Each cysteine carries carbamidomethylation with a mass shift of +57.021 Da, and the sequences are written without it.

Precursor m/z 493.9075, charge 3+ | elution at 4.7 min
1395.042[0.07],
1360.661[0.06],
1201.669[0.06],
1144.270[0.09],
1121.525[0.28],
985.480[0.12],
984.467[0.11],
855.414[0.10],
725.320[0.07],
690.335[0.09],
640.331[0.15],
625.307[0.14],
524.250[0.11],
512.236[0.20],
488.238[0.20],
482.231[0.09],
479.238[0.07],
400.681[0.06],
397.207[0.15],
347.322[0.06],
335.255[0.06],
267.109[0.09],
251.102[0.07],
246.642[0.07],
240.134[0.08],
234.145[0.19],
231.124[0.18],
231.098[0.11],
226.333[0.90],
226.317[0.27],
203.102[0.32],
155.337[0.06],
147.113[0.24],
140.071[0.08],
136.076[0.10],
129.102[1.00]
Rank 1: TEKHESQKDYSK [99%]
Modifications: none
Chemical formula: C62H98N18O24
Explained intensity: 57%
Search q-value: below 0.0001
Order not shown by the fragments: T1-E2, S6-Q7
Assignments: y1-H2O+ = 129.102, imm. Y = 136.076, y1+ = 147.113, a2+ = 203.102, b2+ = 231.098, y2+ = 234.145, y3+ = 397.207, prec-NH3+++ = 488.238, y4+ = 512.236, internal EKHE = 524.250, y10++ = 625.307, y5+ = 640.331, y7+ = 855.414, y8+ = 984.467, y9+ = 1121.525, y11-H2O+ = 1360.661

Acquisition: The material is from Rattus norvegicus. Experimental condition: strain: Brown Norway; material: visual cortex; treatment: orchiectomy. The proteins were cleaved with trypsin. Which instrument? Orbitrap Exploris 480.